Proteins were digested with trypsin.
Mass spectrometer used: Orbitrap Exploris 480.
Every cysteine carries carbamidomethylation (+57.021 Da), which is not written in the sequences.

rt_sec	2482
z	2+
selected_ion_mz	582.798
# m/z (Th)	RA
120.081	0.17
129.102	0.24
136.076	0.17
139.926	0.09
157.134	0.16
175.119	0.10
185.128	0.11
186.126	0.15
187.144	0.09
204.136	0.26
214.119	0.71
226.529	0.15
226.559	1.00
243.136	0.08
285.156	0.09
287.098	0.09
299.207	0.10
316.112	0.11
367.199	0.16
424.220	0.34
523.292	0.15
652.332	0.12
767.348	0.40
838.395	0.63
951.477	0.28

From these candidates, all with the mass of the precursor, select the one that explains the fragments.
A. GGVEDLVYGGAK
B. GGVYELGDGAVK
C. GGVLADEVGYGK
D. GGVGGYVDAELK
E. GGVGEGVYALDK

Answer: C (GGVLADEVGYGK). Matches among the b and y ions: 2 for A, 2 for B, 9 for C, 2 for D and 2 for E.

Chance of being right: 0.99
Fragment matches: [(129.102, "y1-H2O"), (136.076, "immonium Y"), (157.134, "internal LA-CO"), (185.128, "internal LA"), (186.126, "a3"), (204.136, "y2"), (214.119, "b3"), (316.112, "internal ADE"), (367.199, "y3"), (424.220, "y4"), (523.292, "y5"), (652.332, "y6"), (767.348, "y7"), (838.395, "y8"), (951.477, "y9")]